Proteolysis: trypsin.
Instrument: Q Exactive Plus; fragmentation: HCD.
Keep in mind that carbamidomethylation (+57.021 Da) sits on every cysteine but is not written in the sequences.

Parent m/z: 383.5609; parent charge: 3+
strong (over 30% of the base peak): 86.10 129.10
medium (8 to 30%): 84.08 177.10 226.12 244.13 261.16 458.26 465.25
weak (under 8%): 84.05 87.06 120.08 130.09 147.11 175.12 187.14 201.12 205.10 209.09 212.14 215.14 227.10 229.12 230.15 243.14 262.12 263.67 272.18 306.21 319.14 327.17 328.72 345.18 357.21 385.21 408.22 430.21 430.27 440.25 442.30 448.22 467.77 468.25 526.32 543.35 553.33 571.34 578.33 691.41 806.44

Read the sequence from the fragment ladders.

The uncharged mass of the precursor at m/z 383.5609 (3+) is 1147.661 Da.

Take water plus a proton (19.018) as the start and read the y series from the C-terminus:
y1 147.11: +128.09 = K
y2 261.16: +114.05 = N
y3 408.22: +147.06 = F
y4 465.25: +57.03 = G
y5 578.33: +113.08 = L/I
y6 691.41: +113.08 = L/I
y7 806.44: +115.03 = D
What is left from the last y ion to MH+: 342.23 = residues not identified by this step

b ladder (N-terminus first), start = proton (1.007):
b2 215.14: +214.13 = a gap consistent with L/I + T
b4 458.26: +243.12 = a gap consistent with D + K, or G + W, or R + S
b5 571.34: +113.08 = L/I

Across the two ladders, b 215.14 to the complement of y 806.44: 128.10 = K

Combined: [214.13 Da]KDLLGFNK. These steps give only the mass of each gap. Any L could be I.

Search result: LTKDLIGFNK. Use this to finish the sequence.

The gap of 214.13 is LT, calculated 214.132.
Peptide mass: 1147.660 Da (calculated).

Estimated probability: 99%
Assigned peaks:
- immonium L/I, 86.10
- y1-H2O, 129.10
- y4, 465.25
- immonium K-NH3, 84.08
- y2, 261.16
- int GF-CO, 177.10
- y2-NH3, 244.13
- b4, 458.26
- b5, 571.34
- immonium F, 120.08
- a5, 543.35
- y7, 806.44
- y1, 147.11
- int GF, 205.10
- immonium N, 87.06
- y1-NH3, 130.09
- int TK, 230.15
- int KDL, 357.21
- b5-H2O, 553.33
- y5, 578.33
- y3, 408.22
- int TKD, 345.18
- b4-H2O, 440.25
- a4, 430.27
- a2, 187.14
- b2, 215.14
- y2-H2O, 243.14
- y6, 691.41
- int DL, 229.12
- int GFN, 319.14
- int FN, 262.12
- y4-NH3, 448.22
- int TK-H2O, 212.14
- y8++, 467.77
- int DL-CO, 201.12
- int TKD-H2O, 327.17